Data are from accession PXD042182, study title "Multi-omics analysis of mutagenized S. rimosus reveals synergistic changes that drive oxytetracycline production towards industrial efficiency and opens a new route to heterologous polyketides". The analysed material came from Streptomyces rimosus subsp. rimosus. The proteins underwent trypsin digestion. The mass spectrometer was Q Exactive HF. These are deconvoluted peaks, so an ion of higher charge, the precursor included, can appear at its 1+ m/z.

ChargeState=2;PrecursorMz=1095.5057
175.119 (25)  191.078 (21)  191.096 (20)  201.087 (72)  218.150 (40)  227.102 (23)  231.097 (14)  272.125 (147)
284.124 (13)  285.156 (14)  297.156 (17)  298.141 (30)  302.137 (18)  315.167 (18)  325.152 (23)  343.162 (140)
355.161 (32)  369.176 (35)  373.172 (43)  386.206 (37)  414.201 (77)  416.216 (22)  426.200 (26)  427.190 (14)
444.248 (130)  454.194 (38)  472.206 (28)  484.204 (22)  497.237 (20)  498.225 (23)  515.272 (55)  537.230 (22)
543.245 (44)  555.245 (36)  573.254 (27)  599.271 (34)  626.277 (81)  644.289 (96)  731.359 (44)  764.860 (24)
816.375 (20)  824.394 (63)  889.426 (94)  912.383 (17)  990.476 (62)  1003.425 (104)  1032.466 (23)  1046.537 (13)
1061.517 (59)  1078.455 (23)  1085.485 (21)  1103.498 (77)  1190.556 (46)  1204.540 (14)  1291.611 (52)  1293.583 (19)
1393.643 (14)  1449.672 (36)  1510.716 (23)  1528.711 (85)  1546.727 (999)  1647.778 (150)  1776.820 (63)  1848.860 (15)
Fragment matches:
m/z 218.150: y2 +AK
m/z 444.248: y4 +PE
m/z 731.359: y7 +SEA
m/z 889.426: y9 +GT
m/z 990.476: y10 +T
m/z 1061.517: y11 +A
m/z 1190.556: y12 +E
m/z 1291.611: y13 +T
m/z 1449.672: y15 +GT
m/z 1546.727: y16 +P
m/z 1647.778: y17 +T
m/z 824.394: y17++
m/z 1776.820: y18 +E
m/z 272.125: b3 +AAE
m/z 343.162: b4 +A
m/z 414.201: b5 +A
m/z 543.245: b6 +E
m/z 644.289: b7 +T
m/z 1528.711: y16-H2O
m/z 764.860: y16-H2O++
m/z 325.152: b4-H2O
m/z 626.277: b7-H2O
m/z 315.167: a4
m/z 386.206: a5
m/z 201.087: internal-AE
m/z 227.102: internal-PE
m/z 231.097: internal-ET
m/z 284.124: internal-AET-H2O
m/z 298.141: internal-EAP
m/z 302.137: internal-AET
m/z 369.176: internal-APEA
m/z 373.172: internal-AAET
Sequence: AAEAAETPGTTEATGTSEAPEAK (0.99)
Molecular formula: C89H144N24O40
Mass error: -0.1 ppm
From protein: Integral membrane protein (SRIMR7_11685, A0ABY3YZM0)